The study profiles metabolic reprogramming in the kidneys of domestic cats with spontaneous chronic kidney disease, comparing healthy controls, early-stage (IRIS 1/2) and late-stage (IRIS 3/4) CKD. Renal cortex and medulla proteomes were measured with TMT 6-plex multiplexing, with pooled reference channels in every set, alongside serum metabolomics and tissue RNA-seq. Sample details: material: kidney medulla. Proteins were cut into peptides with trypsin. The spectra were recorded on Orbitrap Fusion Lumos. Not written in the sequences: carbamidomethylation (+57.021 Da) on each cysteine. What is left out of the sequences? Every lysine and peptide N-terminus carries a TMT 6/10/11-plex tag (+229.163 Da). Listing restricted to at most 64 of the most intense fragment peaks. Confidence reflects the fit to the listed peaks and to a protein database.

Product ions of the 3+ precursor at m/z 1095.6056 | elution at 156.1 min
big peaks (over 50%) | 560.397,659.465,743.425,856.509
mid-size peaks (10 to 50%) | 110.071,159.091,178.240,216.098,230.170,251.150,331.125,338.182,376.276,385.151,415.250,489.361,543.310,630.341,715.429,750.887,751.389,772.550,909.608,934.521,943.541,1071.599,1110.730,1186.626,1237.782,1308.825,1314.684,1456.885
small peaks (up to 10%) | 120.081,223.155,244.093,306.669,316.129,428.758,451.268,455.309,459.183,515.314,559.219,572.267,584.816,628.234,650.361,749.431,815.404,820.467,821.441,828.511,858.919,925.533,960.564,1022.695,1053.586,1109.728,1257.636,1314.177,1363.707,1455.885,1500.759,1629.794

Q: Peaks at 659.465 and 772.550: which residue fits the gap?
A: The observed gap, 113.085, agrees with the residue mass of leucine or isoleucine (L/I), 113.084.

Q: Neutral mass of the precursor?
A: Neutral mass = 3 × (m/z − 1.00728) = 3283.795 Da.

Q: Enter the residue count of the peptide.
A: It contains 26 residues.

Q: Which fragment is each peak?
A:
mz,ion
376.276,y1 +K
489.361,y2 +L
560.397,y3 +A
659.465,y4 +V
772.550,y5 +L
909.608,y6 +H
455.309,y6 2+
1022.695,y7 +L
1109.728,y8 +S
1237.782,y10 +GA
1308.825,y11 +A
1455.885,y12 +F
828.511,y14 2+ +SL
415.250,b2 +GQ
543.310,b3 +Q
630.341,b4 +S
743.425,b5 +L
856.509,b6 +L
943.541,b7 +S
1071.599,b8 +Q
1186.626,b9 +D
1314.684,b10 +Q
1500.759,b11 +W
1629.794,b12 +E
925.533,b7-H2O
1053.586,b8-H2O
515.314,a3
715.429,a5
216.098,int QS
223.155,int LH-CO
244.093,int QD
251.150,int LH
316.129,int WE
331.125,int SQD
338.182,int SLH
451.268,int SLHL
459.183,int SQDQ
559.219,int DQWE
110.071,H immonium
120.081,F immonium
159.091,W immonium
230.170,intact tag
1110.730,y8 isotope
1456.885,y12 isotope

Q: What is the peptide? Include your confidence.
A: {"GQQSLLSQDQWESLFAGASLHLVALK": 0.99}

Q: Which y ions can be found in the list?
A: y1, y2, y3, y4, y5, y6, y7, y8, y10, y11, y12 and y14.